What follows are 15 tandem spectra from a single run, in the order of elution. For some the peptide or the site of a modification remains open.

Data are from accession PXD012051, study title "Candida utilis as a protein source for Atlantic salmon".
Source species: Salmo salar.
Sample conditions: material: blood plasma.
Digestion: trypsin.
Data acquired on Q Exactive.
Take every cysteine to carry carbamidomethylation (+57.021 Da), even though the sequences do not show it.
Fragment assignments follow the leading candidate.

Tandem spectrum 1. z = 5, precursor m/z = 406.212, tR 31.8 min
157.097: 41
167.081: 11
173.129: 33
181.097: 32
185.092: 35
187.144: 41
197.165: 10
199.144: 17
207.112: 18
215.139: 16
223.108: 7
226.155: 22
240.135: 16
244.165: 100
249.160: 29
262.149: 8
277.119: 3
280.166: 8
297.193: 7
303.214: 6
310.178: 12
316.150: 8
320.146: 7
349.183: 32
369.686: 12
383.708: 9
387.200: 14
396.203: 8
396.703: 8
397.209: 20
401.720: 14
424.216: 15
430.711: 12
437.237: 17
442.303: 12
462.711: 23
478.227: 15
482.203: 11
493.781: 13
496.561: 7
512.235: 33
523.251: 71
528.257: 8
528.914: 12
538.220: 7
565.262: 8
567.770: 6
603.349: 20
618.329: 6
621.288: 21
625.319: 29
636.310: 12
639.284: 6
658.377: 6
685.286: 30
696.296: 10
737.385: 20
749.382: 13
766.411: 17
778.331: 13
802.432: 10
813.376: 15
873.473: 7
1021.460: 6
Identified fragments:
262.149  y2 +SR
349.183  y3 +S
478.227  y4 +E
778.331  y7 +GNE
1021.460  y9 +DK
567.770  y10++ +L
636.310  y11++ +H
496.561  y13+++ +SE
528.914  y14+++ +P
442.303  b4
173.129  a2
Proposed peptides: {"SIKLPSEHLDKGNEESSR at M+1": "90%"}
Theoretical neutral mass: 2025.0127 Da; Intensity explained: 14%; Protein match: Venom factor isoform X1 (LOC106592053, A0ABM3DZ83); Protein's organism: Salmo salar; Order not fixed by the main ion series: S1-L4, S6-E7, D10-K11, G12-E14, S17-R18

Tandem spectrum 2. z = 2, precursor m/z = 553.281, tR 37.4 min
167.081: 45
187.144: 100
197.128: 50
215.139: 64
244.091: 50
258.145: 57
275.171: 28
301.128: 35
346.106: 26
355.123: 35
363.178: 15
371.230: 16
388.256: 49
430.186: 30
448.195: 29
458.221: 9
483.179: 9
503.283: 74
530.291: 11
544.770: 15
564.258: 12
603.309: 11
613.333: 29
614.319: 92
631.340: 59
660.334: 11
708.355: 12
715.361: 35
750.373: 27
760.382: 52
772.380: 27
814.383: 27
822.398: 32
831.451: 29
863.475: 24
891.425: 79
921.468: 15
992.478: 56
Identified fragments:
388.256  y3 +QIK
503.283  y4 +N(+0.98)
631.340  y5 +Q
760.382  y6 +E
891.425  y7 +M
992.478  y8 +T
215.139  b2 +IT
371.230  y3-NH3
614.319  y5-NH3
197.128  b2-H2O
187.144  a2
544.770  prec-NH3++
244.091  int(QN(+0.98))
Proposed peptides: {"ITMEQN(+0.98)QIK": "95%"}
Theoretical neutral mass: 1104.5485 Da; Intensity explained: 55%; Protein match: Apolipoprotein B-100 (LOC106571178, A0A1S3M854); Protein's organism: Salmo salar; Order not fixed by the main ion series: Q7-K9

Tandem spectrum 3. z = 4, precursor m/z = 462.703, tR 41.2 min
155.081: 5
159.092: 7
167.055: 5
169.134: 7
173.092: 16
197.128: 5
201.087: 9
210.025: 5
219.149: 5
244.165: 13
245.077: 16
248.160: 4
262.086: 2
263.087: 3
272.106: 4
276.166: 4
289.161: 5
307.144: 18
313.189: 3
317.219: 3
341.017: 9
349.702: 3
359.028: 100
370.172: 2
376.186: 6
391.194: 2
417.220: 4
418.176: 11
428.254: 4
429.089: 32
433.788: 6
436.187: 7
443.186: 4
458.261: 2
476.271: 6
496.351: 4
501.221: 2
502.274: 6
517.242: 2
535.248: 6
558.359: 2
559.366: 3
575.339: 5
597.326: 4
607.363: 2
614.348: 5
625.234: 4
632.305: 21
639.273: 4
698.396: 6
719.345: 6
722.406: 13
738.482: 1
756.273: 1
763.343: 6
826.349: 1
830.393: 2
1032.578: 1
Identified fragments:
307.144  y2 +CK
436.187  y3 +E
535.248  y4 +V
632.305  y5 +P
763.343  y6 +M
173.092  b2 +AT
418.176  y3-H2O
517.242  y4-H2O
155.081  b2-H2O
159.092  imm. W
Proposed peptides: {"ATCKN(+0.98)GEWHMPVECK": "90%"}
Theoretical neutral mass: 1846.7801 Da; Intensity explained: 22%; Protein match: Complement factor H (LOC106595673, A0ABM3CBC1); Protein's organism: Salmo salar; Order not fixed by the main ion series: A1-T2, C3-H9, C14-K15

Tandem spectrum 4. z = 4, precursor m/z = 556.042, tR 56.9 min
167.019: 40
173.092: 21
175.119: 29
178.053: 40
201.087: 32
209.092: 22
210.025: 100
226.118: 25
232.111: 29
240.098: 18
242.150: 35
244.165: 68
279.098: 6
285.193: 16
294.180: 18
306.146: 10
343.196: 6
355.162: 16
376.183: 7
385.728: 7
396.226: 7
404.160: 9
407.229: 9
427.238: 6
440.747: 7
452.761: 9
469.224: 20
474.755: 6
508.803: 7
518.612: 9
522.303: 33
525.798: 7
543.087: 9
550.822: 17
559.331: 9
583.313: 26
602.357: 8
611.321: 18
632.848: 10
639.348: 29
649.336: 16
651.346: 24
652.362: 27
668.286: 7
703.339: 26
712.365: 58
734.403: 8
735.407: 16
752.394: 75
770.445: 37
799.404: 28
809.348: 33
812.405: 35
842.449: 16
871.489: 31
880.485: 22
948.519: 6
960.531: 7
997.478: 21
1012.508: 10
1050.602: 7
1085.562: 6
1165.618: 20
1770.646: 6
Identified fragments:
244.165  y2 +PK
407.229  y3 +Y
611.321  y5 +GF
712.365  y6 +T
508.803  b10++
559.331  b11++ +T
639.348  b12++ +C
550.822  b11-NH3++
Proposed peptides: {"KAKPAGNVHLTCMVTGFYPK at M+2": "90%"}
Theoretical neutral mass: 2218.1391 Da; Intensity explained: 16%; Protein match: MHC class I antigen (Sasa-ZBA, D0UGE1); Protein's organism: Salmo salar; Order not fixed by the main ion series: K1-L10, M13-V14, G16-F17, P19-K20

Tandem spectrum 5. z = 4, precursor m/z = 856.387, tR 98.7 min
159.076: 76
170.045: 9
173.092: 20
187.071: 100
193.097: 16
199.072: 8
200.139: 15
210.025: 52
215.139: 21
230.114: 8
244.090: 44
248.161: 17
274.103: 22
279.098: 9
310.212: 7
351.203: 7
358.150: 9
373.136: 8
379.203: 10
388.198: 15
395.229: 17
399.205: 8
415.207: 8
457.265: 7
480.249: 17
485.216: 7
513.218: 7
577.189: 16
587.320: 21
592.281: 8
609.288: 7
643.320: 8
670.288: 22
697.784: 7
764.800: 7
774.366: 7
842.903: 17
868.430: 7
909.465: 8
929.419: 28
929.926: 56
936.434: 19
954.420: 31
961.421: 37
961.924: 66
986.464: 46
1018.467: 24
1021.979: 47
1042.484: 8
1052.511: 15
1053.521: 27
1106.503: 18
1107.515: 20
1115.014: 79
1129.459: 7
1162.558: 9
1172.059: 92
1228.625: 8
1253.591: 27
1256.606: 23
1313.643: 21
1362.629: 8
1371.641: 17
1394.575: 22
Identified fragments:
379.203  y3 +TMK
480.249  y4 +T
609.288  y5 +E
868.430  y7 +MK
774.366  y12++
842.903  y13++ +H
986.464  y15++ +TW
1021.979  y16++ +A
1115.014  y17++ +W
1256.606  y20++ +GII
1371.641  y22++ +DN(+0.98)
187.071  b2 +DA
244.090  b3 +G
373.136  b4 +E
1106.503  y17-NH3++
1162.558  y18-H2O++
1362.629  y22-H2O++
159.076  a2
274.103  int(GES)
Proposed peptides: {"DAGESGYDN(+0.98)GIIWATWHSRWYSMKETTMK at M+1": "85%", "none of these": "15%"}
Theoretical neutral mass: 3420.5180 Da; Intensity explained: 39%; Order not fixed by the main ion series: D1-A2, S5-Y7, D8-N9, G10-I12, T15-W16, S18-S22, M23-K24, T27-K29

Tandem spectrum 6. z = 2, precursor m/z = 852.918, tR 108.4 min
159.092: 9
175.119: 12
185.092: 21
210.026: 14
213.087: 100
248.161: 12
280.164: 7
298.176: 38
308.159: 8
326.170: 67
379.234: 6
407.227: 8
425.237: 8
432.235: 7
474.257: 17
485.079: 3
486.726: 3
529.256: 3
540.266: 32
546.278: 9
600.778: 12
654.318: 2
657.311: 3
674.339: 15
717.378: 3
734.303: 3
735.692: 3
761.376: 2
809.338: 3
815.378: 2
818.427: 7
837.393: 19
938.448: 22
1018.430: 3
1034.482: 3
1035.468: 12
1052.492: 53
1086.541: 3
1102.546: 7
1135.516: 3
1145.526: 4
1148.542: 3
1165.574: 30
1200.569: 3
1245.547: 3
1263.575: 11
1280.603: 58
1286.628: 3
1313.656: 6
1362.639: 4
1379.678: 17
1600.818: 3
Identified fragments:
175.119  y1 +R
432.235  y3 +WA
546.278  y4 +N
674.339  y5 +Q
837.393  y6 +Y
938.448  y7 +T
1052.492  y8 +N
1165.574  y9 +I
1280.603  y10 +D
1379.678  y11 +V
213.087  b2 +(+26.02)-EG
326.170  b3 +L
425.237  b4 +V
540.266  b5 +D
529.256  y4-NH3
657.311  y5-NH3
1034.482  y8-H2O
1035.468  y8-NH3
1148.542  y9-NH3
1263.575  y10-NH3
1362.639  y11-NH3
308.159  b3-H2O
407.227  b4-H2O
185.092  a2
298.176  a3
159.092  imm. W
Proposed peptides: {"(+26.02)-EGLVDINTYQNWAR": "90%"}
Theoretical neutral mass: 1703.8267 Da; Intensity explained: 81%; Protein match: Complement component C9 (c9, A0A1S3LT49); Protein's organism: Salmo salar; Order not fixed by the main ion series: E1-G2, W12-A13

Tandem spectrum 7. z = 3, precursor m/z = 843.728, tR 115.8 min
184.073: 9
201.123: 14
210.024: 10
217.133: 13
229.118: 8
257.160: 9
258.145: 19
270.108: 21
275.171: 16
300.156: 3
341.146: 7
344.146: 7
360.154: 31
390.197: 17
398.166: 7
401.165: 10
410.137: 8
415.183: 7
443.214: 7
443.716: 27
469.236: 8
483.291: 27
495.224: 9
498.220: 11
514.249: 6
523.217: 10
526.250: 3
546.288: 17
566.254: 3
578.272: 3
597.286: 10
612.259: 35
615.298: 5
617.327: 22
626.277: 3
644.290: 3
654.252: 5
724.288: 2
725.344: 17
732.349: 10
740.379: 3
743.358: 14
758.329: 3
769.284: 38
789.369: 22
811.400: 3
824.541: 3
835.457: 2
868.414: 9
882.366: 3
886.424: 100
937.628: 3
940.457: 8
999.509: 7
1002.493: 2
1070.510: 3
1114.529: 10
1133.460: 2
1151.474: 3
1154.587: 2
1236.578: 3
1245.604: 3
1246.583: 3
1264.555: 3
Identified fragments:
275.171  y2 +QK
390.197  y3 +D
546.288  y5 +GV
617.327  y6 +A
732.349  y7 +D
789.369  y8 +G
886.424  y9 +P
443.716  y9++
999.509  y10 +L
1114.529  y11 +D
443.214  b4
514.249  b5 +A
615.298  b6 +T
743.358  b7 +Q
257.160  y2-H2O
258.145  y2-NH3
300.156  y6-H2O++
868.414  y9-H2O
597.286  b6-H2O
725.344  b7-H2O
201.123  int(DI-CO)
229.118  int(DI)
270.108  int(PGD)
341.146  int(PGDA)
344.146  int(DID)
360.154  int(PFD)
398.166  int(PGDAG)
415.183  int(DIDA)
523.217  int(PFDY)
Proposed peptides: {"VDIDATQPFDYM(+15.99)DLPGDAGVDQK at M+3": "85%", "none of these": "15%"}
Theoretical neutral mass: 2525.1268 Da; Intensity explained: 64%; Protein match: Apolipoprotein B-100 (apoba, A0A1S3SQ44); Protein's organism: Salmo salar; Order not fixed by the main ion series: V1-D4, P8-M12, G19-V20, Q22-K23

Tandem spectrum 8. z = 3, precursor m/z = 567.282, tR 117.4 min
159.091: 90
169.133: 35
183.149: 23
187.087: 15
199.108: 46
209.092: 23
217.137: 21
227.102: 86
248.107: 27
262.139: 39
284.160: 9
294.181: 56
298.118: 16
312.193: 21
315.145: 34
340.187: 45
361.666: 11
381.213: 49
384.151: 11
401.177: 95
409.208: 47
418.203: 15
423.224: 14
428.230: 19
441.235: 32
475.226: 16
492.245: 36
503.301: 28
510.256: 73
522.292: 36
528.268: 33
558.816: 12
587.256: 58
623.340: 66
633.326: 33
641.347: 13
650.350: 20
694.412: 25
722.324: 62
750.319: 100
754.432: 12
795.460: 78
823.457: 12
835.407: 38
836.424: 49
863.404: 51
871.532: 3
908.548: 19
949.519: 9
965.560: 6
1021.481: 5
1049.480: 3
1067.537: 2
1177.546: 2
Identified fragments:
262.139  y2 +DK
409.208  y3 +F
522.292  y4 +I
650.350  y5 +Q
836.424  y6 +W
949.519  y7 +L
401.177  b3 +RED
587.256  b4 +W
750.319  b5 +Y
863.404  b6 +L
1049.480  b7 +W
1177.546  b8 +Q
633.326  y5-NH3
384.151  b3-NH3
722.324  a5
835.407  a6
1021.481  a7
428.230  int(LWQ)
159.091  imm. W
Proposed peptides: {"REDWYLWQIFDK at M+1": "99%"}
Theoretical neutral mass: 1697.8202 Da; Intensity explained: 43%; Order not fixed by the main ion series: R1-D3, D11-K12

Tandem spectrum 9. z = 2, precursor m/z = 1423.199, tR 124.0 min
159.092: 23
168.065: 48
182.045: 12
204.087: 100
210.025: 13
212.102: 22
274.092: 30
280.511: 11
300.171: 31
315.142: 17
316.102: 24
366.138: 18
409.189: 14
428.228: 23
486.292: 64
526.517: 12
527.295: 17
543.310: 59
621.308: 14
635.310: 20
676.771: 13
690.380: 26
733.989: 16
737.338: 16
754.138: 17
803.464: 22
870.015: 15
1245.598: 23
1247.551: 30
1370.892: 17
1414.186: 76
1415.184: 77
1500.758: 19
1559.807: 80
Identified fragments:
486.292  y4
543.310  y5 +G
690.380  y6 +F
803.464  y7 +L
1559.807  y13
635.310  b6-H2O
737.338  b7-NH3
1414.186  prec-NH3++
159.092  imm. W
Proposed peptides: {"QLNPAETGEMVDGDRLEWLFGPLEK at M+1": "60%", "none of these": "40%"}

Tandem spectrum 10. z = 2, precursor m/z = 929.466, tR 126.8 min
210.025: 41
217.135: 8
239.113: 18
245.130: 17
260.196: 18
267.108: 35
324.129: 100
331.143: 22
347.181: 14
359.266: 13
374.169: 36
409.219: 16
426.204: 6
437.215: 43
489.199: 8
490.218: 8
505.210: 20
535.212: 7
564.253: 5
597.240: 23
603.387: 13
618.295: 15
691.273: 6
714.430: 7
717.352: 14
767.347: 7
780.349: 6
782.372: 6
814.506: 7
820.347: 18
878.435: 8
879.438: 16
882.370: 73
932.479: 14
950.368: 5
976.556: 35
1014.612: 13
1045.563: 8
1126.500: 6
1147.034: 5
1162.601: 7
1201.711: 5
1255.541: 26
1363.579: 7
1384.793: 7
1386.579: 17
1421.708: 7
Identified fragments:
260.196  y2 +LK
359.266  y3 +V
603.387  y5 +MI
976.556  y8 +PFE
1162.601  y10 +AD
1421.708  y12 +CV
267.108  b2 +(+27.99)-TH
324.129  b3 +G
437.215  b4 +I
597.240  b5 +C
767.347  b7 +VA
882.370  b8 +D
490.218  b9++ +P
1126.500  b10 +F
1255.541  b11 +E
1386.579  b12 +M
714.430  y6-H2O
239.113  a2
409.219  a4
217.135  int(PF-CO)
245.130  int(PF)
331.143  int(GIC)
374.169  int(PFE)
489.199  int(DPFE)
505.210  int(PFEM)
618.295  int(PFEMI)
Proposed peptides: {"(+27.99)-THGICVADPFEMIVLK": "85%", "none of these": "15%"}
Theoretical neutral mass: 1856.9165 Da; Intensity explained: 73%; Order not fixed by the main ion series: T1-H2, L15-K16

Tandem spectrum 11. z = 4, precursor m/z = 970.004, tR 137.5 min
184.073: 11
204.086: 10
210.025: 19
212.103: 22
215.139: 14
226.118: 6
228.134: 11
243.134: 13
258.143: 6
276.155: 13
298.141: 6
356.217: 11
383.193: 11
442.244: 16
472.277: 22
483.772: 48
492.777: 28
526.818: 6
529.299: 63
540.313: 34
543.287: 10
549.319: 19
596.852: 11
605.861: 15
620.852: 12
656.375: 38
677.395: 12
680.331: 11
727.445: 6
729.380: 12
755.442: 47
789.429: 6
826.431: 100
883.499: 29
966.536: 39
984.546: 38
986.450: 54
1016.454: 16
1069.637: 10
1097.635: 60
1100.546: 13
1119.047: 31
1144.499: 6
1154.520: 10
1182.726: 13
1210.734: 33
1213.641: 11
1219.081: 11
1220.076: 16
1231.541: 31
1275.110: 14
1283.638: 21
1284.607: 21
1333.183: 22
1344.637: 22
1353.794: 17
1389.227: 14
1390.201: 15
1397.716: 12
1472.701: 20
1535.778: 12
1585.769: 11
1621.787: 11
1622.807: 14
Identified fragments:
276.155  y2 +EK
472.277  y4 +PV
529.299  y5 +G
729.380  y7 +AE
826.431  y8 +P
986.450  y9 +C
1397.716  y13
1621.787  y15 +SH
1119.047  y21++
1219.081  y23++ +AE
442.244  b4
543.287  b5 +T
656.375  b6 +I
755.442  b7 +V
883.499  b8 +Q
984.546  b9 +T
492.777  b9++
1097.635  b10 +L
549.319  b10++
605.861  b11++ +L
258.143  y2-H2O
966.536  b9-H2O
483.772  b9-H2O++
540.313  b10-H2O++
596.852  b11-H2O++
727.445  a7
1069.637  a10
215.139  int(TI)
228.134  int(VQ)
298.141  int(PAE)
383.193  int(EGPV)
Proposed peptides: {"GRIDTIVQTLLVEAEGTQETVSHNALLCPAEGPVEK at M+2": "98%"}
Theoretical neutral mass: 3873.9782 Da; Intensity explained: 63%; Protein match: Alpha-2-macroglobulin (LOC106580937, A0ABM3DLD8); Protein's organism: Salmo salar; Order not fixed by the main ion series: G1-D4, V12-E13, A14-E15, G16-V21, S22-H23, N24-L27, A30-E31, P33-V34, E35-K36

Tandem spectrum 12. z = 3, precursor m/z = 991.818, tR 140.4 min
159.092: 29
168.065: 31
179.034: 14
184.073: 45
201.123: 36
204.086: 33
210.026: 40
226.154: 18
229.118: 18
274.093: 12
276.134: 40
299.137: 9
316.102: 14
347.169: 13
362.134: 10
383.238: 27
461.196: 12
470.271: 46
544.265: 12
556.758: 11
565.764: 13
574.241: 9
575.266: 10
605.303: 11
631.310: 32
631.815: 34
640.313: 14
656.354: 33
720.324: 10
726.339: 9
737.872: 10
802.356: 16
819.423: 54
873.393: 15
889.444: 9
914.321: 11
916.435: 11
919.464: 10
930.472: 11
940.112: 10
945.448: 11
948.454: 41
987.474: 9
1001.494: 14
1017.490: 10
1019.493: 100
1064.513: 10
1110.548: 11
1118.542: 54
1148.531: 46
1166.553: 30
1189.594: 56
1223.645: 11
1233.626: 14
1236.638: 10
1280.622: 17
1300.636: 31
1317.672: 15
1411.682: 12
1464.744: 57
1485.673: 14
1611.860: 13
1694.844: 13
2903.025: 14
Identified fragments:
383.238  y3 +HVK
470.271  y4 +S
656.354  y5 +W
819.423  y6 +Y
948.454  y7 +E
1019.493  y8 +A
1118.542  y9 +V
1189.594  y10 +A
1317.672  y11 +Q
1464.744  y12 +F
1694.844  y14 +MV
605.303  b6
1166.553  b12
640.313  b13++ +I
1001.494  y8-H2O
1300.636  y11-NH3
1148.531  b12-H2O
575.266  b12-NH3++
631.310  b13-H2O++
631.815  b13-NH3++
919.464  b18-H2O++
276.134  int(FQ)
347.169  int(FQA)
574.241  int(YWSH)
159.092  imm. W
Proposed peptides: {"(+43.01)-KVGGGYGSTQSTIMVFQAVAEYWSHVK": "85%", "none of these": "15%"}
Theoretical neutral mass: 2972.4491 Da; Intensity explained: 58%; Order not fixed by the main ion series: K1-Y6, G7-T12, M14-V15, H25-K27

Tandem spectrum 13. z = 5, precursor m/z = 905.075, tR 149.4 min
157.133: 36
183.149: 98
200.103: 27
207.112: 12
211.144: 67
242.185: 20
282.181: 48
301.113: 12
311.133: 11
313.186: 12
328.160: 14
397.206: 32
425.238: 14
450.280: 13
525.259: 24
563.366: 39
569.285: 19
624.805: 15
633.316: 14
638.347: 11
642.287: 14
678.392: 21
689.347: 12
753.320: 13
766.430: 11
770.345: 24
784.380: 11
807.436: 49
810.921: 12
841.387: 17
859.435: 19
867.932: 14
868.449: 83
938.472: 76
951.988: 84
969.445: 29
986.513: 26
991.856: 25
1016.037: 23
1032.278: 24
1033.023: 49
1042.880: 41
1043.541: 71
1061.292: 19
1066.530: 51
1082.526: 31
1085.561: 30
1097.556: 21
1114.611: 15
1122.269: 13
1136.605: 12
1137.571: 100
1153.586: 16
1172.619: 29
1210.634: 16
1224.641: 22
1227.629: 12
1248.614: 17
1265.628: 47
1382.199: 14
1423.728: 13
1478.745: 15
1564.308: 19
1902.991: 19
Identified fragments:
450.280  y3 +FRK
563.366  y4 +L
678.392  y5 +D
807.436  y6 +E
938.472  y7 +M
1066.530  y8 +Q
1137.571  y9 +A
569.285  y9++
1265.628  y10 +Q
633.316  y10++
1478.745  y12 +NV
1902.991  y16
951.988  y16++
1016.037  y17++ +K
1136.605  y19++ +QL
1042.880  y27+++
1085.561  y28+++ +K
282.181  b3 +LAP
525.259  y8-NH3++
1248.614  y10-NH3
624.805  y10-NH3++
1227.629  y21-NH3++
157.133  a2
183.149  int(PL-CO)
200.103  int(QA)
211.144  int(PL)
242.185  int(LK)
301.113  int(ADN)
313.186  int(AQL)
328.160  int(QAQ)
397.206  int(PLAD)
425.238  int(PLVD)
638.347  int(PLVDNV)
642.287  int(PLADNM)
Proposed peptides: {"LAPLADNMQAQLKPLAENMQAQLKPLVDNVQAQMEDLFRK at M+1": "35%", "LAPLADNMQAQLKPLAEN(+0.98)MQAQLKPLVDNVQAQMEDLFRK": "25%", "LAPLADNMQAQLKPLAENMQAQ(+0.98)LKPLVDNVQAQMEDLFRK": "10%", "LAPLADNMQAQLKPLAENMQ(+0.98)AQLKPLVDNVQAQMEDLFRK": "5%", "none of these": "25%"}

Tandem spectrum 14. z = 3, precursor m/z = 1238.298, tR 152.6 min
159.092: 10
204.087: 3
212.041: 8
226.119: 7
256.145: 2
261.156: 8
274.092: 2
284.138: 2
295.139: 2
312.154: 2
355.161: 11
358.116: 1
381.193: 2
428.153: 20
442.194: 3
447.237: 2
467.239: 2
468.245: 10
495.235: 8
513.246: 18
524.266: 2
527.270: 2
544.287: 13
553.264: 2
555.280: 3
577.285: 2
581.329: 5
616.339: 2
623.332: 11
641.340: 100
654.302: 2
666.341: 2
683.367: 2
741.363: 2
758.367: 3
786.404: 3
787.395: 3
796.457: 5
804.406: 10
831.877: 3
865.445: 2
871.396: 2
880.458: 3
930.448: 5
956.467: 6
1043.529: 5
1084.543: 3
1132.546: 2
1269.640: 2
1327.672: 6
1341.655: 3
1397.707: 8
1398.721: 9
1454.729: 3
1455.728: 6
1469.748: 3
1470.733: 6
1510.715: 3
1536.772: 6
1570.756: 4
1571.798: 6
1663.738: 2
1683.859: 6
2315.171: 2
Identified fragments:
261.156  y2 +NK
447.237  y3 +W
544.287  y4 +P
641.340  y5 +P
804.406  y6 +Y
1327.672  y10
1398.721  y11 +A
1469.748  y12 +A
1570.756  y13 +T
1683.859  y14 +L
683.367  b6
796.457  b7 +L
1084.543  b10 +CGA
1397.707  b25++
527.270  y4-NH3
553.264  b5-NH3
666.341  b6-NH3
577.285  b11-H2O++
226.119  int(PQ)
256.145  int(PW-CO)
284.138  int(PW)
355.161  int(PQE)
381.193  int(PPW)
442.194  int(SPQE)
468.245  int(PQEL)
495.235  int(PPWN)
524.266  int(HCIL)
581.329  int(PQELL)
741.363  int(PQELLC)
159.092  imm. W
Proposed peptides: {"KSPQELLCGASLISDEWILTAAHCILYPPWNK at M+2": "90%"}
Theoretical neutral mass: 3709.8637 Da; Intensity explained: 63%; Order not fixed by the main ion series: K1-L6, C8-A10, S11-I18, H23-I25, N31-K32

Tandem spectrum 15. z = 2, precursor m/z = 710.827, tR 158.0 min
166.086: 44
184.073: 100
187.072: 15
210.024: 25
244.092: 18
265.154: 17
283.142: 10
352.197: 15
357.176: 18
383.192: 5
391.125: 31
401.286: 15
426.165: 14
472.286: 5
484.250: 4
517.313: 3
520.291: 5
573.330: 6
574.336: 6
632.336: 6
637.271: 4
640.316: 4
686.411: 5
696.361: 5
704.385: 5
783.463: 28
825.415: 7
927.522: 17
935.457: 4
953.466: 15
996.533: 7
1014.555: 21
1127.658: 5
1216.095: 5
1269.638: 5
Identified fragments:
166.086  y1 +F
265.154  y2 +V
391.125  b4
637.271  b6 +VF
Proposed peptides: {"DSMGVFYDAGLVF": "85%", "none of these": "15%"}
Theoretical neutral mass: 1419.6381 Da; Intensity explained: 20%; Order not fixed by the main ion series: D1-G4, V5-F6, Y7-L11